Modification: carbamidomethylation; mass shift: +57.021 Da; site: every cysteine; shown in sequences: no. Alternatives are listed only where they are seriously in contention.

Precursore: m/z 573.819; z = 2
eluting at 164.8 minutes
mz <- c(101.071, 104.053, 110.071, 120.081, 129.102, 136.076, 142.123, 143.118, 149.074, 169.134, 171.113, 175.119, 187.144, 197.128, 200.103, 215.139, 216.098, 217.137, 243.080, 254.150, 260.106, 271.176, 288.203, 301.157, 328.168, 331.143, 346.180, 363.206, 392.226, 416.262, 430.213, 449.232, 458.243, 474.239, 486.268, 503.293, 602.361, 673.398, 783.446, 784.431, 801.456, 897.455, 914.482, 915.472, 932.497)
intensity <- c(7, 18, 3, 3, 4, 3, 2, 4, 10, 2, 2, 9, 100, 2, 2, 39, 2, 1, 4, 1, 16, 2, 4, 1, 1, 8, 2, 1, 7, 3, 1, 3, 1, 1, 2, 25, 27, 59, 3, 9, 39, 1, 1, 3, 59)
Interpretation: TIMQAVSQIR
Estimated probability: 0.99
Modified residues: none; Formula: C48H87N15O15S; Explained intensity: 92%; Protein match: Tektin-4 (TEKT4, Q8WW24); Residues: 181-190; Precursor neutral mass: 1145.623 Da; Stretches of unproven order: T1-I2
What each peak is: imm Q = 101.071; imm M = 104.053; internal-AV-CO = 143.118; internal-AV = 171.113; y1 = 175.119; a2 = 187.144; b2-H2O = 197.128; internal-QA = 200.103; b2 = 215.139; internal-SQ = 216.098; internal-MQ = 260.106; y2-NH3 = 271.176; y2 = 288.203; b3-H2O = 328.168; internal-MQA = 331.143; b3 = 346.180; y7-H2O 2+ = 392.226; y3 = 416.262; internal-MQAV = 430.213; y8-NH3 2+ = 458.243; b4 = 474.239; y4-NH3 = 486.268; y4 = 503.293; y5 = 602.361; y6 = 673.398; y7-H2O = 783.446; y7-NH3 = 784.431; y7 = 801.456; y8-H2O = 914.482; y8-NH3 = 915.472; y8 = 932.497

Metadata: The sample was taken from Homo sapiens. Sample conditions: material: ejaculated spermatozoa. Digestion protease: trypsin. Peptides were fragmented with HCD.